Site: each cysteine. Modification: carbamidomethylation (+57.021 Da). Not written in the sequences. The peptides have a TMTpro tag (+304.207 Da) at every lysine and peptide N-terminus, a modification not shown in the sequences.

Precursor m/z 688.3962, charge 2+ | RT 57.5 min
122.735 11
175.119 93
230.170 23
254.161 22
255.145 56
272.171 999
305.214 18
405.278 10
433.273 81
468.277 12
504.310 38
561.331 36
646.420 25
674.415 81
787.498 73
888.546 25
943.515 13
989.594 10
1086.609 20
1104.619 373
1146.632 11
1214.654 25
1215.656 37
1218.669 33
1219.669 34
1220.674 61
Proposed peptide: QAGLLTTDPR 99%
Calculated monoisotopic mass: 1374.7792 Da
Error: -1.0 ppm
Intensity explained: 89%
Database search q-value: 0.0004
Organism: Homo sapiens
Residues the ladder does not order: none
Annotated peaks: y2+ (272.171), b8+ (1104.619), y1+ (175.119), b4+ (674.415), b1+ (433.273), b5+ (787.498), y2-NH3+ (255.145), b2+ (504.310), b3+ (561.331), b6+ (888.546), a4+ (646.420), y2-H2O+ (254.161), b8-H2O+ (1086.609), tag ion (305.214), y9+ (943.515), a1+ (405.278), b7+ (989.594)

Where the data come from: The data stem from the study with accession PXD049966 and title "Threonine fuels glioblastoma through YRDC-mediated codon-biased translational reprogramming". Sampled organism(s): Homo sapiens. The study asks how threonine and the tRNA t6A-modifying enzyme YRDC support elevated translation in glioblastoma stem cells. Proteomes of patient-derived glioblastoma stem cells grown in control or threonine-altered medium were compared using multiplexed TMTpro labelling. Recorded for this sample: strain: GSC456; material: glioblastoma stem cells; health: glioblastoma; fraction: 04. Peptides were generated by digestion with trypsin. Spectra were recorded on Orbitrap Fusion Lumos using HCD fragmentation.